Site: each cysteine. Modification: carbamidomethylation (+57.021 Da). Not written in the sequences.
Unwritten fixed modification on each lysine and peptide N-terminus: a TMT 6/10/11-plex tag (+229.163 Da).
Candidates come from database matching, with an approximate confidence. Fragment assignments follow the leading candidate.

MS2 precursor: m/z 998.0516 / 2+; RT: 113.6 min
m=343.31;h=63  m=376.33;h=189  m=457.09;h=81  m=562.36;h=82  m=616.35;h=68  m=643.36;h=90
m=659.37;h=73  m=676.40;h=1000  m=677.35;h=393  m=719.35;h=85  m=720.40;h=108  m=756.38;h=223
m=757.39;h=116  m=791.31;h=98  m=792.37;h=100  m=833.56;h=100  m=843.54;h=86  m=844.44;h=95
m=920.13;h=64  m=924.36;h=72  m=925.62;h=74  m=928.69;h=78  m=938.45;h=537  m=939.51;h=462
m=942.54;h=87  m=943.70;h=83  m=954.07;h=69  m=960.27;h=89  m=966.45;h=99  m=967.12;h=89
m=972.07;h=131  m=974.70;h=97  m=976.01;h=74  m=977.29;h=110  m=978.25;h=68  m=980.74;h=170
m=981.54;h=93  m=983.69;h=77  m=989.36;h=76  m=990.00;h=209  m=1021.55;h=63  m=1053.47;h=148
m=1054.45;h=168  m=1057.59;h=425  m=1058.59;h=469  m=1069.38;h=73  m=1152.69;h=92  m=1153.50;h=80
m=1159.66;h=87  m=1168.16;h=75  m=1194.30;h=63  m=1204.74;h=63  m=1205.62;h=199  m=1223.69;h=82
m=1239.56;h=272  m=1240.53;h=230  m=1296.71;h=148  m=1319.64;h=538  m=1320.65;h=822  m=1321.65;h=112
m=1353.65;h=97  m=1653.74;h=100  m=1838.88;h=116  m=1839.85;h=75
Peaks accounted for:
343.31 b1
376.33 y1
562.36 y2
643.36 b3
659.37 y3-NH3
676.40 y3
677.35 y3 M+1
756.38 b4
757.39 b4 M+1
791.31 y4
843.54 b5
925.62 b6-NH3
938.45 y5
942.54 b6
990.00 parent-NH3++
1053.47 y6
1057.59 b7
1152.69 y7
1153.50 y7 M+1
1204.74 b8
1239.56 y8
1240.53 y8 M+1
1319.64 b9
Putative IDs: {"LNWLSVDFN[+0.9840]NWK": "very high, 99%"}
Calculated monoisotopic mass: 1994.0667 Da
Error: +11.0 ppm
Backbone bonds with an ion: 10 of 11
Protein: Prostaglandin E synthase 3 (PTGES3, Q15185)
Residues: 96-107
Order taken from the database: N2-W3

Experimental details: The sample is from Homo sapiens. The sample: material: formalin-fixed paraffin-embedded tumour tissue; clinical group: soft tissue sarcoma; mixed: 10 sarcoma patient samples plus pooled reference; fraction: high-pH fraction 05. The protease here was trypsin. The peptide ions were fragmented by CID; the mass spectrometer was Orbitrap Fusion Lumos. Fragment masses are of low resolution, good to about 0.5 m/z.